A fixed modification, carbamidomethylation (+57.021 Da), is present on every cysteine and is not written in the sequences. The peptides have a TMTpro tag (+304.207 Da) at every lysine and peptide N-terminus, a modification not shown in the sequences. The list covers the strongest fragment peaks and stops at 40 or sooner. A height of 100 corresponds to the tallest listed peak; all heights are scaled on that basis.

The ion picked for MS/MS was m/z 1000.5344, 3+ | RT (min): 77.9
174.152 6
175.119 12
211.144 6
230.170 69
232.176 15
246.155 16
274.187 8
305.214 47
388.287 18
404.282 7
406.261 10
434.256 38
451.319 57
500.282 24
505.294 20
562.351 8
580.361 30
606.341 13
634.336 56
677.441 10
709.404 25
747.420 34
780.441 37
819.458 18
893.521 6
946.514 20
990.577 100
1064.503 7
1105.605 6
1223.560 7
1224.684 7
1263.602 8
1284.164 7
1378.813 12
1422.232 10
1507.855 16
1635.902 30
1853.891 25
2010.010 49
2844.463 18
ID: EAELAQKEEEEDPLAEEK
Certainty: 0.99
Modified residues: only the fixed ones; Error: +0.3 ppm; Intensity explained: 65%; Bond coverage: 14 of 17; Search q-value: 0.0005; Source protein: U2 small nuclear ribonucleoprotein auxiliary factor 35 kDa subunit-related protein 2 (Zrsr2, Q62377); Protein's organism: Mus musculus; Order not shown by the fragments: A5-Q6
Assigned peaks: 451.319 y1+; 580.361 y2+; 709.404 y3+; 780.441 y4+; 893.521 y5+; 990.577 y6+; 1105.605 y7+; 434.256 b1+; 505.294 b2+; 634.336 b3+; 747.420 b4+; 946.514 b6+; 1378.813 b7+; 1507.855 b8+; 2010.010 b12+; 562.351 y2-H2O+; 406.261 a1+; 606.341 a3+; 211.144 internal PL; 305.214 intact tag

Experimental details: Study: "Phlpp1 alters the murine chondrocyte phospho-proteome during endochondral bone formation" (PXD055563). The sample was taken from Mus musculus. The proteins were cleaved with trypsin. The instrument was Orbitrap Fusion Lumos.